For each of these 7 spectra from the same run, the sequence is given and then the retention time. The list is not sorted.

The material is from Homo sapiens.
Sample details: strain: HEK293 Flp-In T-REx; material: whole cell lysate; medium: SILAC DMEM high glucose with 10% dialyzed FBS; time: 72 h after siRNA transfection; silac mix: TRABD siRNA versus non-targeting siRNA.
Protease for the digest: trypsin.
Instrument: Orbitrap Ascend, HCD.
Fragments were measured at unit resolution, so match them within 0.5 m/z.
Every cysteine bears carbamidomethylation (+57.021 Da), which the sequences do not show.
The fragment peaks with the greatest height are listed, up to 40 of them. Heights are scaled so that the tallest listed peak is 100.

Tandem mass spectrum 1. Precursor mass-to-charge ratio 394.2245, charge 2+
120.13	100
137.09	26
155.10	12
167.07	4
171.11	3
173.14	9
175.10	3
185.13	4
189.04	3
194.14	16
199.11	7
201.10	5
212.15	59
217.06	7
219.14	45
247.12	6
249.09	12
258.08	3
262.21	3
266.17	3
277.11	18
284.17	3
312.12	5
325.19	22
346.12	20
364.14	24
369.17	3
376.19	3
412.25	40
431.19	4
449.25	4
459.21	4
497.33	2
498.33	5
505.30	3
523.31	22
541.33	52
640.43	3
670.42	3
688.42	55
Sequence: VFESIGK[Label:13C(6)15N(2)]
Match probability: 99%
Could also be: none close
Assigned peaks: imm F (120.13), y1-18 (137.09), y1 (155.10), y2-18 (194.14), y2 (212.15), a2 (219.14), b2 (247.12), y3 (325.19), b3 (376.19), y4 (412.25), y5-18 (523.31), y5 (541.33), y6-18 (670.42), y6 (688.42)
Elution time: 25.4 minutes

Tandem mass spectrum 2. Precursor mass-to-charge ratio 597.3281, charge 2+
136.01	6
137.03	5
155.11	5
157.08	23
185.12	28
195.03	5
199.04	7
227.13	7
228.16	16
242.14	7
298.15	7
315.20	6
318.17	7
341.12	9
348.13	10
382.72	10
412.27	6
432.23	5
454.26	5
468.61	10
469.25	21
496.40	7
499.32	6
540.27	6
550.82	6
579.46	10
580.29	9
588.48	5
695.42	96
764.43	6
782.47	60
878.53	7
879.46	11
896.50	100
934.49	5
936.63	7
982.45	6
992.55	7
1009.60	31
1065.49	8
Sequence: ALINSPEGAVGR[Label:13C(6)15N(4)]
Match probability: 99%
Could also be: none close
Assigned peaks: a2 (157.08), y1 or b2 (185.12), y2 (242.14), b3 (298.15), y3 (341.12), y7^2 (348.13), y8-18^2 (382.72), y5 (469.25), b5 (499.32), b6-17 (579.46), precursor-18^2 (588.48), y7 (695.42), y8 (782.47), y9-18 (878.53), y9-17 (879.46), y9 (896.50), b10-18 (934.49), y10 (1009.60)
Elution time: 36.0 minutes

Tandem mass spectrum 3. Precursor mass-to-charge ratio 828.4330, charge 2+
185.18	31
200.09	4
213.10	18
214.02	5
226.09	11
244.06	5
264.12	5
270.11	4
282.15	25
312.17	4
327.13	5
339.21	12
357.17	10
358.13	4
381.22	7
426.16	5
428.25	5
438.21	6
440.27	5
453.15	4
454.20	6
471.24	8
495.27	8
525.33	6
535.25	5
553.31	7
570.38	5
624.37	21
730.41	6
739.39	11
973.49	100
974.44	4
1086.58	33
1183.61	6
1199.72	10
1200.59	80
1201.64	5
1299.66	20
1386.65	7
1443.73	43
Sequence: LVGSVNLFSDENVPR[Label:13C(6)15N(4)]
Match probability: 99%
Could also be: none close
Assigned peaks: y1 or a2 (185.18), b2 (213.10), y2-18 (264.12), b3 (270.11), y2 (282.15), b4-18 (339.21), b4 (357.17), y3 (381.22), a5 (428.25), b5-18 (438.21), y4 (495.27), b6-17 (553.31), b6 (570.38), y5 (624.37), y6 (739.39), y8 (973.49), y8 isotope (974.44), y9 (1086.58), y10-17 (1183.61), y10 (1200.59), y10 isotope (1201.64), y11 (1299.66), y12 (1386.65), y13 (1443.73)
Elution time: 58.9 minutes

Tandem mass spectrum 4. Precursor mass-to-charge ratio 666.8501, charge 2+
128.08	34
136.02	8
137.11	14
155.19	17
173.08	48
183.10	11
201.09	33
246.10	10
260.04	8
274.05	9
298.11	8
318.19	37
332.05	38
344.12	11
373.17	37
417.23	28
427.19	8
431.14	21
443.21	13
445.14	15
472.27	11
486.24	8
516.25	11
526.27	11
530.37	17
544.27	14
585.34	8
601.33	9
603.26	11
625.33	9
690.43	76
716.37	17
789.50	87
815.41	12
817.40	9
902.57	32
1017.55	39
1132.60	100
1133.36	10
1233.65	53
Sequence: VTDDLVCLVYK[Label:13C(6)15N(2)]
Match probability: 99%
Could also be: none close
Assigned peaks: imm Y (136.02), y1-18 (137.11), y1 (155.19), a2 (173.08), b2-18 (183.10), b2 (201.09), b3-18 (298.11), y2 (318.19), y3 (417.23), b4 (431.14), a5 (516.25), b5-18 (526.27), y4 (530.37), b5 (544.27), b6-18 (625.33), y5 (690.43), y6 (789.50), y7 (902.57), y8 (1017.55), y9 (1132.60), y10 (1233.65)
Elution time: 59.2 minutes

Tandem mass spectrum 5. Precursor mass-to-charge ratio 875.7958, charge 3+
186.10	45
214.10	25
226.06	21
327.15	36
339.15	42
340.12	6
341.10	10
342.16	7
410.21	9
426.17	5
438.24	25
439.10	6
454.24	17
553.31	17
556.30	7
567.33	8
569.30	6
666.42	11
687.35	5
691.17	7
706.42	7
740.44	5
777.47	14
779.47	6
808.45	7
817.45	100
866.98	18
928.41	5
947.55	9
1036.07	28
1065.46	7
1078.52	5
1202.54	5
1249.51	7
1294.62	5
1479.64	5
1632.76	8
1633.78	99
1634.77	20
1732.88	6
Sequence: NVLLDPQLVPGGGASEMAVAHALTEK[Label:13C(6)15N(2)]
Match probability: 99%
Could also be: none close
Assigned peaks: a2 (186.10), b2 (214.10), b3 (327.15), y5 (569.30), b14^2 (666.42), y21^3 (691.17), y6 (706.42), y15^2 (740.44), y7 (777.47), y17-18^2 (808.45), y17^2 (817.45), y18^2 (866.98), y9 (947.55), y21^2 (1036.07), y10 (1078.52), y12 (1294.62), y15 (1479.64), y17 (1633.78), y17 isotope (1634.77), y18 (1732.88)
Elution time: 67.1 minutes

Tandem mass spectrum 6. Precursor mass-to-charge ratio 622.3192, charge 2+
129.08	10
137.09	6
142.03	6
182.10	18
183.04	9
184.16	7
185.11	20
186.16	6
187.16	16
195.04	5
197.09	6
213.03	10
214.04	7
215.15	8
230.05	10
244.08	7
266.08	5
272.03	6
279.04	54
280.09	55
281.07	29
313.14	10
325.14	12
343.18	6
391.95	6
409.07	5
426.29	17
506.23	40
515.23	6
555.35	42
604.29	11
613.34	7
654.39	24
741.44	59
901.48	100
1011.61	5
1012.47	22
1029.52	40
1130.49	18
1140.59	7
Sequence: ITQCSVEIQR[Label:13C(6)15N(4)]
Match probability: 99%
Could also be: none close
Assigned peaks: y1 (185.11), a2 (187.16), b2-18 (197.09), b2 (215.15), y2 (313.14), b3-18 (325.14), b3 (343.18), y3 (426.29), y8-18^2 (506.23), y8^2 (515.23), y4 (555.35), precursor-18^2 (613.34), y5 (654.39), y6 (741.44), y7 (901.48), y8-18 (1011.61), y8-17 (1012.47), y8 (1029.52), y9 (1130.49)
Elution time: 27.9 minutes

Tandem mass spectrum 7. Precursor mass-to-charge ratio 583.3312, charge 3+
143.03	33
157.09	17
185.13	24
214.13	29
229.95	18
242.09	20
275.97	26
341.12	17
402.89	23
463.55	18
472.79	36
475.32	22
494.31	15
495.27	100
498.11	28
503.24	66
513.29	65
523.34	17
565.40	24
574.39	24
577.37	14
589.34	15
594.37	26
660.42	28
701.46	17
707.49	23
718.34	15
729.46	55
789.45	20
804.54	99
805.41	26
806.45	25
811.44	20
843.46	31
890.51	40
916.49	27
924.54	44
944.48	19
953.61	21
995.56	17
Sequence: R[Label:13C(6)15N(4)]PPAAPENTPLVPSGVK[Label:13C(6)15N(2)]
Match probability: 99%
Could also be: none close
Assigned peaks: y8^2 (402.89), b9^2 (472.79), a5 (475.32), y5 (495.27), b5 (503.24), y6 (594.37), a7 (701.46), y7 (707.49), b7 (729.46), y8 (804.54), y8 isotope (805.41), b8 (843.46), b9 (944.48)
Elution time: 41.1 minutes